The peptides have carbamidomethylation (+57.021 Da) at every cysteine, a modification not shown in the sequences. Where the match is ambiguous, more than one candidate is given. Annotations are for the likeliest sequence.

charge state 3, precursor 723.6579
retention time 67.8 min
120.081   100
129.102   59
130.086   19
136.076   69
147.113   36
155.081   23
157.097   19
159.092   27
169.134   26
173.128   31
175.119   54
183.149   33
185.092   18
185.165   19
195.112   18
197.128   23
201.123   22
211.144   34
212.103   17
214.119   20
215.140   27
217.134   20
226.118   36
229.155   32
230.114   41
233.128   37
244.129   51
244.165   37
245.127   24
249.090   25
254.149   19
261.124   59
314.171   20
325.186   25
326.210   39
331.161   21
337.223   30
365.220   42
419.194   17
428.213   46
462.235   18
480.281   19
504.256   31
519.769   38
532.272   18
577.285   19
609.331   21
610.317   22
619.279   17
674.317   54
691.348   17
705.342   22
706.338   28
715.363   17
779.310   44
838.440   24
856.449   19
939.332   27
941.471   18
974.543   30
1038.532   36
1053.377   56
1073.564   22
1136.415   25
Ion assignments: y9 (1053.377); y1 (175.119); y7 (779.310); y5 (504.256); y8 (939.332); y10-64 (1136.415); b2 (249.090); b9-18 (838.440); b9 (856.449); b2-64 (185.092); b5 (532.272); b4 (419.194); y6 (619.279)
Call: M[Oxidation]TLGLPVGAIM[Oxidation]NCCDNSGAR
Confidence: almost certain
Modifications: oxidation on M1 and oxidation on M11; Elemental formula: C85H145N27O31S4; Error: +1.7 ppm; Bonds covered: 10 of 19; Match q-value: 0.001; Measured neutral mass: 2167.952 Da; Stretches of unproven order: M1-T2, L3-G4, P6-A9, I10-M11, N16-A19

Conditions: Source species: Sporothrix sp. Enzyme: trypsin. Fragment spectra were generated by HCD and measured on Orbitrap Exploris 480.